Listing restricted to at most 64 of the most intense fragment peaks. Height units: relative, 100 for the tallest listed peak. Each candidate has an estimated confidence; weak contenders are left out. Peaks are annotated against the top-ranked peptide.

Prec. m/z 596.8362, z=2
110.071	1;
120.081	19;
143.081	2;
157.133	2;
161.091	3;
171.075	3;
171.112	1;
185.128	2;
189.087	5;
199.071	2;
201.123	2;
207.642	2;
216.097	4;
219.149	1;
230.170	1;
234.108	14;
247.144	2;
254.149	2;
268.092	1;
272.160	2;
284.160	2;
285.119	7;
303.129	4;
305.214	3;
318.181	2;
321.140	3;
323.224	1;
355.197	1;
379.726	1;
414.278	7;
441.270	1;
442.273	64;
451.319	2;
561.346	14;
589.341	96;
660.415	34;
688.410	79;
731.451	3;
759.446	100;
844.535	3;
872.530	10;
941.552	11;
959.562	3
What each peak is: 234.108 y2, 321.140 y3, 442.273 b1, 589.341 b2, 688.410 b3, 759.446 b4, 872.530 b5, 959.562 b6, 216.097 y2-H2O, 303.129 y3-H2O, 941.552 b6-H2O, 414.278 a1, 561.346 a2, 660.415 a3, 731.451 a4, 844.535 a5, 157.133 internal AL-CO, 161.091 internal ST-CO, 171.075 internal ST-H2O, 171.112 internal VA, 185.128 internal AL, 189.087 internal ST, 201.123 internal LS, 219.149 internal FV-CO, 247.144 internal FV, 254.149 internal ALS-H2O, 272.160 internal ALS, 318.181 internal FVA, 110.071 H immonium, 120.081 F immonium, 305.214 tag ion
Putative peptide: (+304.21)-HFVALSTN
Probability correct: 0.98
PTMs: a TMTpro tag on the N-terminus | Formula: C48[13C]7H86N12[15N]2O15 | Mass error: +0.5 ppm | Share of listed intensity explained: 96% | Observed mass: 1191.658 Da | Order not shown by the fragments: T7-N8

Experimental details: Sample: Mus musculus. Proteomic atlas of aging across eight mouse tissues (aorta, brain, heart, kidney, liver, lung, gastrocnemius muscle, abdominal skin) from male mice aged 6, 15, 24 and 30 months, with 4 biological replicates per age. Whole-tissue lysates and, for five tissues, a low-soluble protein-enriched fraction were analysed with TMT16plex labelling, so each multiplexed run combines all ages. Sample conditions: strain: C57BL/6J; genotype: wild type; mixed in run: ages 6, 15, 24 and 30 months. The digest was prepared with trypsin. Instrument used: Orbitrap Fusion Lumos.